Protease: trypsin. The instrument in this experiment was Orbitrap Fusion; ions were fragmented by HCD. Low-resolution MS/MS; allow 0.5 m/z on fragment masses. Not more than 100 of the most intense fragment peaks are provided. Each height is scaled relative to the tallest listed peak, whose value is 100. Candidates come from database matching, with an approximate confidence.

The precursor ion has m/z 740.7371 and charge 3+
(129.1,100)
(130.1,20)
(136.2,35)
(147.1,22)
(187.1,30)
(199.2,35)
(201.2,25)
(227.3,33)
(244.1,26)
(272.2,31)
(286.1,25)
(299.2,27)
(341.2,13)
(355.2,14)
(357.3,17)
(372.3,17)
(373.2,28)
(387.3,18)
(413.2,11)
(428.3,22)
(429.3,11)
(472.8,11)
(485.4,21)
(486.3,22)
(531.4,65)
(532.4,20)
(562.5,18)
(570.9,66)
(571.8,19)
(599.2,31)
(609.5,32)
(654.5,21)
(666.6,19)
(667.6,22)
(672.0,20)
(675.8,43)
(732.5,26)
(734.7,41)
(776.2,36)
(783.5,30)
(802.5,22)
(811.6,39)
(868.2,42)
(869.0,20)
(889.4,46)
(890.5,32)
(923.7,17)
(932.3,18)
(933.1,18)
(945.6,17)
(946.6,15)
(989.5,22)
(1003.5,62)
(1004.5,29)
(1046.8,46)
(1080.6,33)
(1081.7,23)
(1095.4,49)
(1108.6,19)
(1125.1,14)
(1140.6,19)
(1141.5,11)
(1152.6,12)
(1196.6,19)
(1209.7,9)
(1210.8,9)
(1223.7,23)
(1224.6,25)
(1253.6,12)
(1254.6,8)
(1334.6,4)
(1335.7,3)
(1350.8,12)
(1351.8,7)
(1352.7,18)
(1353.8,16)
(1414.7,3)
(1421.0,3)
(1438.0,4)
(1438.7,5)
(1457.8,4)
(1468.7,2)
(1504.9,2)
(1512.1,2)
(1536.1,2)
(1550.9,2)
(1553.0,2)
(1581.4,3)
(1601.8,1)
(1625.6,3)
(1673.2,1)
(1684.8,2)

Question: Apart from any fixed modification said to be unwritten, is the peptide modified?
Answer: No, nothing to report.

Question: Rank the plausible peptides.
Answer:
1. KDLELALSPIHNSSALPTTGR (prob. 99%)

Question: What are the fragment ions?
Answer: 531.4 y5 | 889.4 y9 | 1003.5 y10 | 1140.6 y11 | 570.9 y11^2 | 1253.6 y12 | 1350.8 y13 | 675.8 y13^2 | 1550.9 y15 | 776.2 y15^2 | 811.6 y16^2 | 868.2 y17^2 | 932.3 y18^2 | 989.5 y19^2 | 1046.8 y20^2 | 244.1 b2 | 357.3 b3 | 486.3 b4 | 599.2 b5 | 783.5 b7 | 1080.6 b10 | 609.5 b11^2 | 666.6 b12^2 | 923.7 y18-18^2 | 802.5 y8 or y16-18^2 | 734.7 parent-18^3 | 532.4 y5 isotope | 890.5 y9 isotope | 1004.5 y10 isotope | 1081.7 b10 isotope | 1141.5 y11 isotope | 1254.6 y12 isotope | 1351.8 y13 isotope

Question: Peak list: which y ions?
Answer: y5, y9, y10, y11, y12, y13, y15, y16, y17, y18, y19 and y20.

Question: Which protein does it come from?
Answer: Serine/threonine-protein kinase greatwall (MASTL, Q96GX5), residues 363 to 383.

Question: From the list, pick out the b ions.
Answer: b2, b3, b4, b5, b7, b10, b11 and b12.